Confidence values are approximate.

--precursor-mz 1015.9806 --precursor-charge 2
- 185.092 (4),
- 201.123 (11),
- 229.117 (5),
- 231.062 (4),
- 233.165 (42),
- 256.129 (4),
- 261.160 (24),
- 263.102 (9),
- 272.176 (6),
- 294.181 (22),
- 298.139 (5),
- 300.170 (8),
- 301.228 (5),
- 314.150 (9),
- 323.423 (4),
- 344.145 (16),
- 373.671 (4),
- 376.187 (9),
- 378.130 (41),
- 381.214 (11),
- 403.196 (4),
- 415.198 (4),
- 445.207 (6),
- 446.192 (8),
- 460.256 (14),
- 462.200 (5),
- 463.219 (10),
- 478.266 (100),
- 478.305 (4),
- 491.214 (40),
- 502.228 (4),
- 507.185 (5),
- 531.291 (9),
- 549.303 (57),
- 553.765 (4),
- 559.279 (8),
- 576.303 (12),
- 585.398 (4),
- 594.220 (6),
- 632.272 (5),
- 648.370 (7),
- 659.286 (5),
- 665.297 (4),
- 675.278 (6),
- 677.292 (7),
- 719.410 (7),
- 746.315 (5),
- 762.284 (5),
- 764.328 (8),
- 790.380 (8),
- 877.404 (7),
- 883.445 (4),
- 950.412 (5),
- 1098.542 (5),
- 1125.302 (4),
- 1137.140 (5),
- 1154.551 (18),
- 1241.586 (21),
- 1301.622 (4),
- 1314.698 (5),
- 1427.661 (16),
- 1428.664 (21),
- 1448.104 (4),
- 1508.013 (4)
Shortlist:
* LFDDIWSGSQM[Dioxidation]AVAPSFK, probability 90%
Calculated mass: 2029.9455 Da | Mass error: +0.6 ppm | Matched intensity: 77% | Bonds covered: 12 of 17 | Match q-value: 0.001 | Protein: Heat shock protein, HSP20 family (CT0644, Q8KEP2) | Observed mass: 2029.947 Da | Stretches of unproven order: L1-F2, G8-M11, F17-K18
Explained peaks: int. PS (185.092) | int. DI-CO (201.123) | int. DI (229.117) | int. DD (231.062) | a2 (233.165) | int. APS (256.129) | b2 (261.160) | int. FD (263.102) | int. IW-CO (272.176) | y2 (294.181) | int. IW (300.170) | int. DDI (344.145) | b3 (376.187) | int. FDD (378.130) | y3 (381.214) | int. APSF (403.196) | int. DIW (415.198) | y4-H2O (460.256) | int. QM[Dioxidation]AV (462.200) | a4 (463.219) | y4 (478.266) | b4 (491.214) | int. DIWS (502.228) | y5-H2O (531.291) | y5 (549.303) | y6 (648.370) | y7 (719.410) | b6 (790.380) | b7 (877.404) | y11 (1154.551) | y12 (1241.586) | y13 (1427.661) | y13 isotope (1428.664)

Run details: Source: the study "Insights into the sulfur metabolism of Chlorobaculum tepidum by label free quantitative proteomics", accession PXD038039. The sample material stems from Chlorobaculum tepidum TLS. Sample conditions: material: extracellular sulfur globules; time: 40 hours post incubation. Protease used: trypsin. Fragmentation was carried out by HCD.